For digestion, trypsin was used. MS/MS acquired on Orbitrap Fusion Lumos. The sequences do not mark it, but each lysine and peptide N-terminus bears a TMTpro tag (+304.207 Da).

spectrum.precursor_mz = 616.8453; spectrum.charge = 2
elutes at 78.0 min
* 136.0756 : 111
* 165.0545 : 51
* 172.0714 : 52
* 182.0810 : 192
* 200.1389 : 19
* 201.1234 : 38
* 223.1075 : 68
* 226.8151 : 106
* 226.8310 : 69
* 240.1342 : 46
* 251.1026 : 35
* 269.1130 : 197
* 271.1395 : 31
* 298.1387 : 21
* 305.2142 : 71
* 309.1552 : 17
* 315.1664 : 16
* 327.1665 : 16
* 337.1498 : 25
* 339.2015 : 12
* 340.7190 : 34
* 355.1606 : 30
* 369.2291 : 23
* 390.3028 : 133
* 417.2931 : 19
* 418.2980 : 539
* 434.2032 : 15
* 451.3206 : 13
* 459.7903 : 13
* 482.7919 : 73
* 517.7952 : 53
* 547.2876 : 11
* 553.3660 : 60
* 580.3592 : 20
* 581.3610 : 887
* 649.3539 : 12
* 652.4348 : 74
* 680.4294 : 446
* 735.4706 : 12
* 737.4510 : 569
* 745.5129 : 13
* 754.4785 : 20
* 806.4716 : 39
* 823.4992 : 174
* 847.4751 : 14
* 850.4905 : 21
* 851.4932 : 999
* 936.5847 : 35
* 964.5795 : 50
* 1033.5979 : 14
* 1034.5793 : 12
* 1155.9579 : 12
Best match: IYVGNLSY (0.70); alternatively LYVGNLSY (0.25)
These differ only by I and L, which have the same mass.
Measured neutral mass: 1231.676 Da
Assigned peaks (first sequence): [(136.08, "immonium Y"), (172.07, "int GN"), (182.08, "y_1"), (201.12, "int LS"), (251.10, "y_2-H2O"), (269.11, "y_2"), (271.14, "int VGN"), (305.21, "intact tag"), (315.17, "int NLS"), (390.30, "a_1"), (418.30, "b_1"), (434.20, "int YVGN"), (553.37, "a_2"), (581.36, "b_2"), (652.43, "a_3"), (680.43, "b_3"), (737.45, "b_4"), (823.50, "a_5"), (851.49, "b_5"), (936.58, "a_6"), (964.58, "b_6"), (1033.60, "b_7-H2O"), (1034.58, "b_7-NH3")]